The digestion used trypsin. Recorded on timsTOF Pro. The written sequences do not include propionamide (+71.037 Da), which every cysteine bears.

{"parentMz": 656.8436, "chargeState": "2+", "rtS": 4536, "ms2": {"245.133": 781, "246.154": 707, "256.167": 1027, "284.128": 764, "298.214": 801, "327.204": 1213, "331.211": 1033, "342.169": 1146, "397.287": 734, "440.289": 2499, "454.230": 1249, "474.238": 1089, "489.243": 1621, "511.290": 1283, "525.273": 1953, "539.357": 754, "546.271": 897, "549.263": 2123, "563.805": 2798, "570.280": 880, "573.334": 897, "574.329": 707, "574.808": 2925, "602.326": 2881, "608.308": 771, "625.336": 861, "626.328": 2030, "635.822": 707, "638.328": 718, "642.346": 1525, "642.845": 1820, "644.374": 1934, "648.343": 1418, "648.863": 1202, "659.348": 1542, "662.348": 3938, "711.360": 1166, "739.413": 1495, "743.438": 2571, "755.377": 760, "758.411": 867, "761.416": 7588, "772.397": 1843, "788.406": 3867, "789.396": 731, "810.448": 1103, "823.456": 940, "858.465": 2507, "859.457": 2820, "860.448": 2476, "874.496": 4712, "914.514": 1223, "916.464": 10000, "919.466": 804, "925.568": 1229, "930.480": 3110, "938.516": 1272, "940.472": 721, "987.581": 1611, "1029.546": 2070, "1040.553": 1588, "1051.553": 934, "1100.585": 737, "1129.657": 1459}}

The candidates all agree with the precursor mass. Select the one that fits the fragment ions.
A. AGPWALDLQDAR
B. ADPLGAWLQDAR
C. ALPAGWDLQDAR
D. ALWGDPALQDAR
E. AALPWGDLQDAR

(B)
The b and y ions that match come to 4 for A, 12 for B, 4 for C, 4 for D and 5 for E.

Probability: 0.99
Interpreted peaks:
ion	m/z
y2	246.15
b3	284.13
b5	454.23
y4	489.24
b6	525.27
y10++	563.81
y5	602.33
b7	711.36
y6	788.41
y7	859.46
y8	916.46
y9	1029.55